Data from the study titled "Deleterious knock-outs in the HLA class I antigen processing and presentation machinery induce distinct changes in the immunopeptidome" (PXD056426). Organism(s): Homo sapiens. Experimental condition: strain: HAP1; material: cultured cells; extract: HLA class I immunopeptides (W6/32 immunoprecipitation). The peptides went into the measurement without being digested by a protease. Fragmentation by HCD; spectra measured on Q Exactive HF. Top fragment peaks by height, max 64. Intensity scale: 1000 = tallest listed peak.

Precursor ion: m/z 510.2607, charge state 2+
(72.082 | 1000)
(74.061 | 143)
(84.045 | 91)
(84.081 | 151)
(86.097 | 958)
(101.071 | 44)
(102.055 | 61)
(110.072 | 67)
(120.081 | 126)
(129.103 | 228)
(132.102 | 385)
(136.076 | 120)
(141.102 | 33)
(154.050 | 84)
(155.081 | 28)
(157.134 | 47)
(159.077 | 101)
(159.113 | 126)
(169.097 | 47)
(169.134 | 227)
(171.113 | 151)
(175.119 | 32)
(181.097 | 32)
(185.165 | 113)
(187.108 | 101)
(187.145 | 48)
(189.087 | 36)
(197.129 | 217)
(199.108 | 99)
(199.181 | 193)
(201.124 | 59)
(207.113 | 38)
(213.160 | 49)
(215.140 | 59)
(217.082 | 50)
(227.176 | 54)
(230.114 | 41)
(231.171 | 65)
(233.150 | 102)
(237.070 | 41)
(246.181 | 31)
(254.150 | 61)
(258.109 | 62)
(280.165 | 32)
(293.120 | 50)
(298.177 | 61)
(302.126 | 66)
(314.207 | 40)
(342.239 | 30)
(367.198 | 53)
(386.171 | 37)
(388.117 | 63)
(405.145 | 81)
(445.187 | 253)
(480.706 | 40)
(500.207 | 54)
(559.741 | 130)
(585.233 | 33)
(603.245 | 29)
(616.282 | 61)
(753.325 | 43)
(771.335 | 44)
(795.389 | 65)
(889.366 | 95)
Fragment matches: 132.102 y1 | 231.171 y2 | 258.109 b2 | 405.145 b3 | 603.245 b5 | 213.160 y2-H2O | 388.117 b3-NH3 | 585.233 b5-H2O | 771.335 b7-H2O | 101.071 a1 | 230.114 a2 | 280.165 internal PTV-H2O | 298.177 internal PTV | 72.082 V immonium | 74.061 T immonium | 84.045 E-H2O immonium | 86.097 L/I immonium | 102.055 E immonium
Hits:
- QEM(ox)PTVSVL, probability 99%
Modified residues: oxidation on M3
Mass error: +6.2 ppm
Intensity explained: 45%
Cleavages seen: 5 of 8
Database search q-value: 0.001
Source protein: Protein PAT1 homolog 1 (PATL1, Q86TB9)
Taxon: Homo sapiens
Neutral mass: 1018.507 Da
Residues the ladder does not order: Q1-E2, P4-T5, V6-S7